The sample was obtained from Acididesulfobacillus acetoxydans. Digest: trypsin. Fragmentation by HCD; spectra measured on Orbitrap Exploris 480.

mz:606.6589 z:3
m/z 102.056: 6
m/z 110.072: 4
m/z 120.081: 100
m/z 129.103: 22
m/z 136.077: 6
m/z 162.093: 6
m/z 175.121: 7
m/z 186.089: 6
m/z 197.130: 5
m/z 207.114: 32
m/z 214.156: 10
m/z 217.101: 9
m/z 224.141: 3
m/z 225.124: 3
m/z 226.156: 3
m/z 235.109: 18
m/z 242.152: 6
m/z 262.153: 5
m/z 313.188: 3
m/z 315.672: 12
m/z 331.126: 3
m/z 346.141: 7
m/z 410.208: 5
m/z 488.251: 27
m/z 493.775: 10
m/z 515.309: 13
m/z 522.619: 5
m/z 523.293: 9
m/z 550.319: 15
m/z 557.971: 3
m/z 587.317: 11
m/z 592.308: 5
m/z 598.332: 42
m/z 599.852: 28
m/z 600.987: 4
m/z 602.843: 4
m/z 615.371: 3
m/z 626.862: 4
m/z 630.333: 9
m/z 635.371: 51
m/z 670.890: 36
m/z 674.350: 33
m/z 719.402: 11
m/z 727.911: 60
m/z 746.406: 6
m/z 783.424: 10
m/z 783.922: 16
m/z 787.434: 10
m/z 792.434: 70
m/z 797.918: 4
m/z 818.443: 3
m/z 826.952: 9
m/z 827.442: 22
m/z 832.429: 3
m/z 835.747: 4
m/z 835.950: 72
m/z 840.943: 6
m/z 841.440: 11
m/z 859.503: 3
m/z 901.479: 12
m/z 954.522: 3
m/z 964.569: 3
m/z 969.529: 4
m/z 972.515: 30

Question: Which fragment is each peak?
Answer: {"102.056": "Imm-E", "120.081": "Imm-F", "175.121": "y1", "186.089": "int NA", "207.114": "a2", "217.101": "b2-H2O", "235.109": "b2", "315.672": "y5(2+)", "331.126": "int SEN", "346.141": "b3-H2O", "493.775": "y8(2+)", "515.309": "y4", "550.319": "y9(2+)", "599.852": "y10(2+)", "600.987": "parent-NH3(3+)", "626.862": "y11-NH3(2+)", "630.333": "y5", "635.371": "y11(2+)", "670.890": "y12(2+)", "719.402": "y13-NH3(2+)", "727.911": "y13(2+)", "783.424": "y14-H2O(2+)", "783.922": "y14-NH3(2+)", "792.434": "y14(2+)", "826.952": "y15-H2O(2+)", "827.442": "y15-NH3(2+)", "832.429": "b8", "835.950": "y15(2+)"}

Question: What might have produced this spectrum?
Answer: FSENAAVLIKDDRSPR
Assignment confidence: confident, 99%
Apparently also in the isolation window: QLANLSVPESR (2+), giving b2 242.152, y2 262.153, b3 313.188, y4 488.251, y5 587.317, y6 674.350, y7 787.434, y8 901.479, y9 972.515